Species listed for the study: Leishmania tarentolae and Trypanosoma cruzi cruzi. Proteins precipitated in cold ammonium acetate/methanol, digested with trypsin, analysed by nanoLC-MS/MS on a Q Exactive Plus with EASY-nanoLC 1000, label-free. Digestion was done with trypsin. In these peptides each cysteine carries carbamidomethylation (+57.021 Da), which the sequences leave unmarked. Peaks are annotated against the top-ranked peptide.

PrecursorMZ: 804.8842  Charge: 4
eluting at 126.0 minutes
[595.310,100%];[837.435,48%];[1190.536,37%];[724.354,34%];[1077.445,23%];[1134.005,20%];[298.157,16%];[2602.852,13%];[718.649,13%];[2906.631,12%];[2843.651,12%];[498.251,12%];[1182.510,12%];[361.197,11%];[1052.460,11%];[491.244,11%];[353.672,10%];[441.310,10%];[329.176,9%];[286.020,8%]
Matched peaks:
- y4 2+, 298.157
- y5-H2O 2+, 353.672
- y2, 361.197
- y3, 498.251
- y4, 595.310
- b18 3+, 718.649
- y5, 724.354
- y6, 837.435
- b18 2+, 1077.445
- b19 2+, 1134.005
- b20 2+, 1190.536
Best hit: GMTSQMVEKNEHYRSEMDLLLEPHWR [good]
Modified residues: none
Chemical formula: C138H214N40O43S3
Error: +3.9 ppm
From protein: Uncharacterized protein (C3747_37g43, A0A2V2X1D8)
Residues: 124-149
Precursor neutral mass: 3215.508 Da